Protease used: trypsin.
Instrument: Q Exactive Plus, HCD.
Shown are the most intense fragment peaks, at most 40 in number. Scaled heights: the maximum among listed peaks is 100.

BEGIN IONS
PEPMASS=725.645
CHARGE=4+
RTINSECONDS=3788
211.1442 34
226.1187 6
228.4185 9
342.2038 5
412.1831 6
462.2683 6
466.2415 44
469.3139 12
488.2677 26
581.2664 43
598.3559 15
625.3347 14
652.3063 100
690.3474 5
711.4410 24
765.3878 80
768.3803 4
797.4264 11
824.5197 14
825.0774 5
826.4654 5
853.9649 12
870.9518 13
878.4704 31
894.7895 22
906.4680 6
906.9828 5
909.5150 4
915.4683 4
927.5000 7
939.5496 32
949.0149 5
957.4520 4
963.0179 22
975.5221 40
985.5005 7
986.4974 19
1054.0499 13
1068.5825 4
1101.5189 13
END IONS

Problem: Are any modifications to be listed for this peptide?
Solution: No, nothing to report.

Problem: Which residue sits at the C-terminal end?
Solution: Arginine, written R.

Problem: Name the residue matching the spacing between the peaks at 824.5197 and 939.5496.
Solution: Taking the difference yields 115.0299, in agreement with aspartate (D), residue mass 115.0269.

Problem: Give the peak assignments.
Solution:
- y3 +YQR, 466.2415
- y4 +D, 581.2664
- y5 +A, 652.3063
- y6 +I, 765.3878
- y7 +L, 878.4704
- y8 +P, 975.5221
- y8^2, 488.2677
- b5, 469.3139
- b6 +E, 598.3559
- b7 +I, 711.4410
- b8 +I, 824.5197
- b9 +D, 939.5496
- b15^2, 797.4264
- b16^2 +L, 853.9649
- b17^2 +F, 927.5000
- b18^2 +A, 963.0179
- PL internal, 211.1442
- PQ internal, 226.1187
- VEI internal, 342.2038
- DPQA internal, 412.1831

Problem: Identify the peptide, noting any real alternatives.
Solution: LAGKVEIIDPQADKDLFAPLIADYQR, 99%

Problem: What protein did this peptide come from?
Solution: NADP-dependent malic enzyme (CCNA_02704, A0A0H3CCV7), residues 489 to 514.

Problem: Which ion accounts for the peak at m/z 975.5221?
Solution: The ion y8 accounts for m/z 975.5221: the last 8 residues (PLIADYQR), charge 1+.

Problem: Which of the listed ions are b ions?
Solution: b5, b6, b7, b8, b9, b15, b16, b17 and b18.

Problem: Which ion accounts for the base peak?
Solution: m/z 652.3063 corresponds to y5, i.e. the last 5 residues (ADYQR), charge 1+.